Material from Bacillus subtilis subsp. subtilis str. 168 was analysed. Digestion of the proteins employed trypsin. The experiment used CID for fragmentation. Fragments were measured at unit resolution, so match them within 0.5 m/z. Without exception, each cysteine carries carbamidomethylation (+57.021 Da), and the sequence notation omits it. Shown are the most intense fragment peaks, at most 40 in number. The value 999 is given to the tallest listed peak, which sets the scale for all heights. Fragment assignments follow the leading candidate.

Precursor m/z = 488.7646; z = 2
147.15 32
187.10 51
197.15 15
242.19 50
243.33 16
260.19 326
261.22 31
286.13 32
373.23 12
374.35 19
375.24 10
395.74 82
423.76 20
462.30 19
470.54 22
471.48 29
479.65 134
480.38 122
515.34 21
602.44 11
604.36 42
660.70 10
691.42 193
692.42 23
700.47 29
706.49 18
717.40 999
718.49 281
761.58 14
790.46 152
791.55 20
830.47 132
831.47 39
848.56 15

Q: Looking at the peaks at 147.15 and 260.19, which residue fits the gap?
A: Difference 113.04, in line with leucine or isoleucine (L/I) (residue mass 113.08).

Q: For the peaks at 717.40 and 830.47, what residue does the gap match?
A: The two peaks differ by 113.07; this matches leucine or isoleucine (L/I), residue mass 113.08.

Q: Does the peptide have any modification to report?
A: Modifications to report: none.

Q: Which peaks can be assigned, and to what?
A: 147.15 is y(1) +K, 260.19 is y(2) +L, 515.34 is b(4), 717.40 is b(6) +SD, 830.47 is b(7) +L, 242.19 is y(2)-H2O, 700.47 is b(6)-NH3, 479.65 is parent-H2O^2+, 718.49 is b(6) isotope, 831.47 is b(7) isotope

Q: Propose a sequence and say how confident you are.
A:
  NRMISDLK: 99%

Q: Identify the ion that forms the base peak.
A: That's b(6) at m/z 717.40, in other words the first 6 residues (NRMISD), charge 1+.

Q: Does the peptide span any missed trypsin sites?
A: 1 left uncut: after R2.